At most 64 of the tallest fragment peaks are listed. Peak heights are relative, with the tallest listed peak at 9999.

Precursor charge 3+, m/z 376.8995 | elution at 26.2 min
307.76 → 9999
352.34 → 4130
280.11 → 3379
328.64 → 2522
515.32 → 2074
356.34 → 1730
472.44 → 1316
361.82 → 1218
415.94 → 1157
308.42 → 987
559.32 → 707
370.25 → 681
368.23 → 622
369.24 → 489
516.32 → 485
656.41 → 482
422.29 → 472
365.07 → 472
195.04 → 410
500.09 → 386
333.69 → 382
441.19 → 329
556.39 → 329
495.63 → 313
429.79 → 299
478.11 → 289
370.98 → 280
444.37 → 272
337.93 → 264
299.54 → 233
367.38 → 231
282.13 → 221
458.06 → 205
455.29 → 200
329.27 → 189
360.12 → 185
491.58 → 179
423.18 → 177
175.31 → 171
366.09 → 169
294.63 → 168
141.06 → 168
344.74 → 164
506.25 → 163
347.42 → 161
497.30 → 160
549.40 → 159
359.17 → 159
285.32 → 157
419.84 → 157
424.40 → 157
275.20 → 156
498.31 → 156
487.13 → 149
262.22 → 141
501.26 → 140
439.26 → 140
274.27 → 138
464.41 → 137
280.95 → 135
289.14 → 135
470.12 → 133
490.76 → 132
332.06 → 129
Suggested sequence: [Carbamidomethyl]-KLTDIGIRR [60%] / K[Carbamidomethyl]LTDIGIRR [30%]
Protein match: Long-chain specific acyl-CoA dehydrogenase, mitochondrial (Acadl, A0A0R4J083)
Position in protein: 43-51
Taxon: Mus musculus
Fragment assignments (first sequence): 307.76 is y5^2, 515.32 is b4, 356.34 is y6-H2O^2, 472.44 is y8^2, 415.94 is y7^2, 516.32 is b4 M+1, 444.37 is y3, 282.13 is b2-NH3

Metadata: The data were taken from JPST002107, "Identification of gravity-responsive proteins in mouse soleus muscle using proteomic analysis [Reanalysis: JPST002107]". The biological material was derived from Mus musculus. Protease: trypsin. MS instrument: LTQ Orbitrap Elite | fragmentation: CID. MS2 resolution: low (0.5 m/z tolerance).